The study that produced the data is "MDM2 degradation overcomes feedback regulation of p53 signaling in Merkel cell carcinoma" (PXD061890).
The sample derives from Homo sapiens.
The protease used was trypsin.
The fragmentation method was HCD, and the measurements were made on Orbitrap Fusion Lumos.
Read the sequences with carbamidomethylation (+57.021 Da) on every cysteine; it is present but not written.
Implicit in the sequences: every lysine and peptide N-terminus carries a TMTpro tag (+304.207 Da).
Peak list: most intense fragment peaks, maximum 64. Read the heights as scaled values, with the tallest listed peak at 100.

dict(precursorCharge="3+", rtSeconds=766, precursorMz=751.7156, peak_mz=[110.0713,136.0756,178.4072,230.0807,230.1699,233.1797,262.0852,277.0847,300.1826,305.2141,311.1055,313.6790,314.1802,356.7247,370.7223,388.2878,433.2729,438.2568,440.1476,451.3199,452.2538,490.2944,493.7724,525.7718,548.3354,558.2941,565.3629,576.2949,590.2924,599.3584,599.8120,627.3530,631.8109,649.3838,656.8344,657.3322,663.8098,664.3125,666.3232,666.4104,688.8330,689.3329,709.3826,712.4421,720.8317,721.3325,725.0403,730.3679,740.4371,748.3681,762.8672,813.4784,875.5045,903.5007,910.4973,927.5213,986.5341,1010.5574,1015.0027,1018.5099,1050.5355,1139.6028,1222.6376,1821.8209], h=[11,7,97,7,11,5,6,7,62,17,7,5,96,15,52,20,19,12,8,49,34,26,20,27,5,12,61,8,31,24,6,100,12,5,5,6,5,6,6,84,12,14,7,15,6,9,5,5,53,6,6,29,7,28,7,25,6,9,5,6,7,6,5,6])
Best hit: QGHIYM[+15.9949]EM[+15.9949]NFTNK (prob. 0.99)
Modifications: oxidation on M6 and oxidation on M8; Molecular formula: C86[13C]14H155N21[15N]4O29S2; Monoisotopic mass: 2252.1215 Da; Cleavages seen: 12 of 12; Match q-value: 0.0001; From protein: AP-2 complex subunit beta (AP2B1, P63010)
Identified fragments: {"627.3530": "b3+", "314.1802": "b3++", "666.4104": "y3+", "565.3629": "y2+", "740.4371": "b4+", "370.7223": "b4++", "451.3199": "y1+", "452.2538": "b5++", "590.2924": "b7++", "813.4784": "y4+", "903.5007": "b5+", "525.7718": "b6++", "490.2944": "b2+", "927.5213": "y5+", "599.3584": "a3+", "433.2729": "b1+", "305.2141": "tag ion", "712.4421": "a4+", "110.0713": "imm H", "1010.5574": "y6-CH4SO+", "721.3325": "b9++ isotope", "440.1476": "internal YM[+15.9949]E", "277.0847": "internal M[+15.9949]E", "875.5045": "a5+", "311.1055": "internal YM[+15.9949]", "1050.5355": "b6+", "910.4973": "y5-NH3+", "136.0756": "imm Y", "1139.6028": "y7-CH4SO+", "986.5341": "b6-CH4SO+", "664.3125": "b8++ isotope", "720.8317": "b9++", "262.0852": "internal M[+15.9949]N", "649.3838": "y3-NH3+", "548.3354": "y2-NH3+", "663.8098": "b8++"}